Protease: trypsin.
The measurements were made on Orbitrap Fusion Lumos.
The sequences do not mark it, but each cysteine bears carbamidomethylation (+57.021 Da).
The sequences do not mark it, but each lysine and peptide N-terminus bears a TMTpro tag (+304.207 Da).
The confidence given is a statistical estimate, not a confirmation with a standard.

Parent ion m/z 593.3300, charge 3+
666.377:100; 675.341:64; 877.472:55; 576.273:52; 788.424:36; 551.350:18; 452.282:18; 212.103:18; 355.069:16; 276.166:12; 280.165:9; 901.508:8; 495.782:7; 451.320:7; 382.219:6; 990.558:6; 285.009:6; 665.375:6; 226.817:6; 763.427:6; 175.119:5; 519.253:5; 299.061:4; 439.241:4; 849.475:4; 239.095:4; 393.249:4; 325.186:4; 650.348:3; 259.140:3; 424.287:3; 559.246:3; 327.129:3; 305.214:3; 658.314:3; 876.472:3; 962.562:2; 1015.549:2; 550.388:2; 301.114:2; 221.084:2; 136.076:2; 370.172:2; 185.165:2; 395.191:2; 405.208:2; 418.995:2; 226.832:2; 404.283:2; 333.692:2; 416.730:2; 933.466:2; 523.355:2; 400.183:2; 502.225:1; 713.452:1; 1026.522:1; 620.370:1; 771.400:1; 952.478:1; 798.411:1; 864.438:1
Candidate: FVDPNLLVGNETR - confident
Modifications: only the fixed ones; Elemental formula: C73[13C]7H129N19[15N]2O24; Calculated monoisotopic mass: 1776.9695 Da; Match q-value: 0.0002; Neutral mass: 1776.968 Da
Ions assigned:
m/z 175.12: y1
m/z 212.10: internal PN
m/z 259.14: y2-NH3
m/z 276.17: y2
m/z 301.11: internal GNE
m/z 305.21: intact tag
m/z 325.19: internal PNL
m/z 327.13: internal DPN
m/z 400.18: internal VGNE
m/z 405.21: y3
m/z 424.29: a1
m/z 452.28: b1
m/z 502.23: y4-NH3
m/z 519.25: y4
m/z 523.36: a2
m/z 551.35: b2
m/z 559.25: y5-NH3
m/z 576.27: y5
m/z 658.31: y6-NH3
m/z 666.38: b3
m/z 675.34: y6
m/z 763.43: b4
m/z 771.40: y7-NH3
m/z 788.42: y7
m/z 849.48: a5
m/z 877.47: b5
m/z 901.51: y8
m/z 962.56: a6
m/z 990.56: b6
m/z 1015.55: y9